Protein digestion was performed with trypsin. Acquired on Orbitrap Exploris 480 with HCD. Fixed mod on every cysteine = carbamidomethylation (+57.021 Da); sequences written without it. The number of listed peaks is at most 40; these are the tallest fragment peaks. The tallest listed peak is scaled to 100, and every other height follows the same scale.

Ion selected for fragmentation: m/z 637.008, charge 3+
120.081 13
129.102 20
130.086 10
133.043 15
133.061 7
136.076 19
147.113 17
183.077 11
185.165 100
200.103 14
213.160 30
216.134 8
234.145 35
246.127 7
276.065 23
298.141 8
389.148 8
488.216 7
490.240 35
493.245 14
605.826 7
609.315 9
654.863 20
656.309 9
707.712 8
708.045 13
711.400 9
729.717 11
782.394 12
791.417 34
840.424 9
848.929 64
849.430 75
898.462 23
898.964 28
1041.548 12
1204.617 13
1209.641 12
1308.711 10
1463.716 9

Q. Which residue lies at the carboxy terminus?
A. K (lysine).

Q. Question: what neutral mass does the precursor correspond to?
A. A neutral mass of 1908.002 Da follows from (m/z − 1.00728) × 3.

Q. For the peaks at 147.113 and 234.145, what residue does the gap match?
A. The spacing of 87.032 matches serine (S), whose residue mass is 87.032.

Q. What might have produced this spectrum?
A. IVDCIVNGRLIYCVSK (0.99)

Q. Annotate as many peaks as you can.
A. y1-H2O (129.102); y1-NH3 (130.086); immonium C(cam) (133.043); immonium Y (136.076); y1 (147.113); a2 (185.165); b2 (213.160); y2-H2O (216.134); y2 (234.145); int(DC) (276.065); int(DCI) (389.148); b4 (488.216); y4 (493.245); y11^2 (654.863); y5 (656.309); y12^2 (711.400); y13^2 (791.417); y14-NH3^2 (840.424); y14^2 (848.929); y14^2 iso1 (849.430); y15^2 (898.462); y15^2 iso1 (898.964); y10 (1209.641); y11 (1308.711)

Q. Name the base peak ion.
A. Ion: a2. m/z: 185.165. Corresponds to the first 2 residues (IV), charge 1+, minus CO.

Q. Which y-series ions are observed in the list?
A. y1, y2, y4, y5, y10, y11, y12, y13, y14 and y15.

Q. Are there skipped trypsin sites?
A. 1, after R9.